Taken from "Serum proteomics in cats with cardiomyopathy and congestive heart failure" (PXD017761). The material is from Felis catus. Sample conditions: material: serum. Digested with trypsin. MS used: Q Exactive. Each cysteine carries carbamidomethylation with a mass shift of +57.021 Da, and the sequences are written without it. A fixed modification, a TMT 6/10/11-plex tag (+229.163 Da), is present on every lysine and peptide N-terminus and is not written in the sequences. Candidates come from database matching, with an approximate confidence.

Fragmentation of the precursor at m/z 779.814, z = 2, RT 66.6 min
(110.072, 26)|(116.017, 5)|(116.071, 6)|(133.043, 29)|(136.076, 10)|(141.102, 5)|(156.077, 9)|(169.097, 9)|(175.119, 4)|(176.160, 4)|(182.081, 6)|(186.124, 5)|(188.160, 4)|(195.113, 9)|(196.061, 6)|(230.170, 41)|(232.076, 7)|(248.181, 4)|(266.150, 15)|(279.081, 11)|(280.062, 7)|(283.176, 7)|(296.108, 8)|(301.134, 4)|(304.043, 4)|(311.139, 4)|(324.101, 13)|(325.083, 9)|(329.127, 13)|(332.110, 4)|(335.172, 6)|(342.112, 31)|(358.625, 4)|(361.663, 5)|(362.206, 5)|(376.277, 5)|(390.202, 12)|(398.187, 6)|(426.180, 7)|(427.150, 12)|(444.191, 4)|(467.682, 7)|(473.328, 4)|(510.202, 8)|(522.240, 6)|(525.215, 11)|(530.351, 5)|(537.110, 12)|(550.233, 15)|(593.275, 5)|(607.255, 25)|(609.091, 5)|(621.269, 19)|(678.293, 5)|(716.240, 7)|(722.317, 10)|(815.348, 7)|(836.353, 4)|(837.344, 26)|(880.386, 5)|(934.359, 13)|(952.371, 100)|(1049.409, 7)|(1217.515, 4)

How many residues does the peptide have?
It contains 11 residues.

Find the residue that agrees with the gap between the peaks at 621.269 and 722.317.
With a residue mass of 101.048, threonine (T) matches the gap of 101.048.

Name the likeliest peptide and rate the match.
CCATDDPPACY (prob. 99%)

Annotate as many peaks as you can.
imm(C(cam)) (133.043), imm(Y) (136.076), int(PA-28) (141.102), int(PA) (169.097), y1 (182.081), int(PP) (195.113), cleaved tag (230.170), int(CA) (232.076), int(PPA) (266.150), y2-18 (324.101), int(PAC) (329.127), int(TDD) (332.110), y2 (342.112), a1 (362.206), b1 (390.202), int(PPAC) (426.180), y4 (510.202), a2 (522.240), b2 (550.233), a3 (593.275), y5 (607.255), b3 (621.269), b4 (722.317), b5 (837.344), b6-18 (934.359), b6 (952.371), b9 (1217.515)

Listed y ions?
y1, y2, y4 and y5.

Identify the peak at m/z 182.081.
The ion observed at m/z 182.081 is y1. It represents the last residue (Y), charge 1+.

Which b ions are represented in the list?
b1, b2, b3, b4, b5, b6 and b9.